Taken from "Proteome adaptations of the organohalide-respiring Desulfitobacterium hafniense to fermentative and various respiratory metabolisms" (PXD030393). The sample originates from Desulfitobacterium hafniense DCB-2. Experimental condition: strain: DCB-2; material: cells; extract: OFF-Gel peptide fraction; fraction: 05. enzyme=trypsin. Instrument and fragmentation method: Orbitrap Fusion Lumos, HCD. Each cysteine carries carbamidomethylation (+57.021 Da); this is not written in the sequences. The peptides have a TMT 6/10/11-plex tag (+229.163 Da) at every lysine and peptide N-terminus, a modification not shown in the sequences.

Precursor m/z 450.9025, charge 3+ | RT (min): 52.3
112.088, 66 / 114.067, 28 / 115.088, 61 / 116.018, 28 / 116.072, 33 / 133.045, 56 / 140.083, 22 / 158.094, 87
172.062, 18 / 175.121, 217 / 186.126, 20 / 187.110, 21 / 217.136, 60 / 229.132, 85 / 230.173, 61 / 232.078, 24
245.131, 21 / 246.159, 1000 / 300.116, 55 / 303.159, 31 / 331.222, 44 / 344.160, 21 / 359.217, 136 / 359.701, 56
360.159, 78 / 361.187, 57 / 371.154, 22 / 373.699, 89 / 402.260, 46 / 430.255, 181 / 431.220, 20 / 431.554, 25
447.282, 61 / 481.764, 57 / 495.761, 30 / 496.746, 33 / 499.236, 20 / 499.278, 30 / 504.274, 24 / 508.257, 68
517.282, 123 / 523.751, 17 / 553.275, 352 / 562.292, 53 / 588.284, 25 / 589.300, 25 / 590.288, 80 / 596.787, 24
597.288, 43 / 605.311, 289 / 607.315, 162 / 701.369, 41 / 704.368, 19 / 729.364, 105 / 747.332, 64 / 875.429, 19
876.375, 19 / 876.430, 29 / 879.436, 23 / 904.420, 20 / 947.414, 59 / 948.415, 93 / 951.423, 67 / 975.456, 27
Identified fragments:
immonium R-NH3: 112.09
immonium C(cam): 133.05
y1-NH3: 158.09
y1: 175.12
PF-CO internal: 217.14
y2-NH3: 229.13
cleaved tag: 230.17
AC internal: 232.08
PF internal: 245.13
y2: 246.16
y5^2: 303.16
a1: 331.22
y3-NH3: 344.16
b1: 359.22
PFD internal: 360.16
y3: 361.19
b4^2: 373.70
a2: 402.26
b2: 430.26
b6^2: 495.76
y8^2: 496.75
y4: 508.26
b7^2: 553.28
a3: 562.29
y5-NH3: 588.28
b3: 590.29
y5: 605.31
b4-NH3: 729.36
y7-NH3: 904.42
y8-NH3: 975.46
Assignment: EACRPFDAR
Chance of being right: 0.99
PTMs: only the fixed ones | Formula: C54[13C]4H92N17[15N]O17S | Precursor error: +10.6 ppm | Source protein: 3-oxoacyl-[acyl-carrier-protein] synthase 2 (Dhaf_3814, B8FRS0) | Protein's organism: Desulfitobacterium hafniense | Stretches of unproven order: none